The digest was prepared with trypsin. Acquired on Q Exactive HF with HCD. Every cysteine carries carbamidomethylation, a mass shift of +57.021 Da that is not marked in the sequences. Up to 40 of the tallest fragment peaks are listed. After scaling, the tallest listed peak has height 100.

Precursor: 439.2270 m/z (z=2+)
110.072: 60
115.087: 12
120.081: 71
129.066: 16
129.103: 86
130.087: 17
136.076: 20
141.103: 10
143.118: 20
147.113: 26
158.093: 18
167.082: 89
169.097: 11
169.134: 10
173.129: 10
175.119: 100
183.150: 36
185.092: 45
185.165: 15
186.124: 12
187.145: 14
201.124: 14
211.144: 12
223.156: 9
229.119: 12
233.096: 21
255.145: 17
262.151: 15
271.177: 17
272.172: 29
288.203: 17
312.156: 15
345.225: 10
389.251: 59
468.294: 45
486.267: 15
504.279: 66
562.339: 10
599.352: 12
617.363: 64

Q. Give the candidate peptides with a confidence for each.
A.
  EMLDTIR, 98%

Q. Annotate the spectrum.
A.
mz,ion
175.119,y1
504.279,y4
617.363,y5
389.251,y3
233.096,a2
158.093,y1-17
288.203,y2
271.177,y2-17
486.267,y4-18
599.352,y5-18

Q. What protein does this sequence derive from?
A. Molybdenum cofactor biosynthesis protein 1 (Mocs1, Q5RKZ7), residues 266 to 272.